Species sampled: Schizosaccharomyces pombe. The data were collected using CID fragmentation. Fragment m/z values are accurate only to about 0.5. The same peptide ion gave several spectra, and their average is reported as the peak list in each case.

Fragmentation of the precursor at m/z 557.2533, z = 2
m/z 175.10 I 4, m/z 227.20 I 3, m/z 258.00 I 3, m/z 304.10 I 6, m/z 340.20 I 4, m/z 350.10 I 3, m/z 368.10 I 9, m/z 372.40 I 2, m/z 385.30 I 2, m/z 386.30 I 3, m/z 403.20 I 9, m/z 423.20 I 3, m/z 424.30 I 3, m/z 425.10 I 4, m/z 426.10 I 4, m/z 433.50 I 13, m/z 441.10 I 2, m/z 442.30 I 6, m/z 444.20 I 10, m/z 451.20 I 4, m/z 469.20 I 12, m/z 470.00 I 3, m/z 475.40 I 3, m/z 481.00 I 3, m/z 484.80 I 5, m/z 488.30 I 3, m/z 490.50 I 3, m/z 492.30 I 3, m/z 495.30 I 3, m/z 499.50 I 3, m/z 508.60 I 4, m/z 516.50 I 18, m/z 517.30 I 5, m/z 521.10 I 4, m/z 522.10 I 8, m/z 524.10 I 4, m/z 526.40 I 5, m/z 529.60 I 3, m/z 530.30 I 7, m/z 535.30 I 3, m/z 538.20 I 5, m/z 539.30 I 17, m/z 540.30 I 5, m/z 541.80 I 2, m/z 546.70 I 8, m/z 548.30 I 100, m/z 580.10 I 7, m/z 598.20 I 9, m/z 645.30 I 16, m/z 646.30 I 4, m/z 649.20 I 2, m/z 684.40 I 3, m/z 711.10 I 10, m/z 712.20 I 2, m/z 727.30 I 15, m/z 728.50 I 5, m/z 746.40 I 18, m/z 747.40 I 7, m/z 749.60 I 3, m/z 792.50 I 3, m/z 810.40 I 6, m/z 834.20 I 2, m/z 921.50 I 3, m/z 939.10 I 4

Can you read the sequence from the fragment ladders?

For precursor m/z 557.2533 and charge 2+: neutral mass 1112.492 Da.

For the y series, read from the C-terminus and start from water plus a proton (19.018):
y1 175.10: +156.08 = R
y2 304.10: +129.00 = E
y3 403.20: +99.10 = V
y4 516.50: +113.30 = L/I
y5 645.30: +128.80 = E
y6 746.40: +101.10 = T
Last y ion to MH+: 367.10 = an unassigned stretch

Here is the b series, read from the N-terminus and starting from a proton (1.007):
b 368.10: +367.09 = an unassigned stretch
b 469.20: +101.10 = T
b 598.20: +129.00 = E
b 711.10: +112.90 = L/I
b 810.40: +99.30 = V
Last b ion to whole peptide (MH+, less water): 285.09 = a gap that may be E + R, or V + W (this step gives no order)

These steps get as far as <gap 367.09>TELVER, leaving the gaps open. Each L may be isoleucine.

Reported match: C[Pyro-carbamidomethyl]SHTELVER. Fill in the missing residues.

C[Pyro-carbamidomethyl]SH accounts for the 367.09 gap (calc. 367.095).
Whole peptide: calculated 1112.492 Da, measured 1112.492.

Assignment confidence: 0.99
What each peak is:
175.10	y1
304.10	y2
340.20	a3
350.10	b3-H2O
368.10	b3
385.30	y3-H2O
386.30	y3-NH3
403.20	y3
433.50	y7-H2O 2+
451.20	b4-H2O
469.20	b4
516.50	y4
548.30	parent-H2O 2+
580.10	b5-H2O
598.20	b5
645.30	y5
646.30	y5 iso1
711.10	b6
712.20	b6 iso1
746.40	y6
747.40	y6 iso1
810.40	b7
921.50	b8-H2O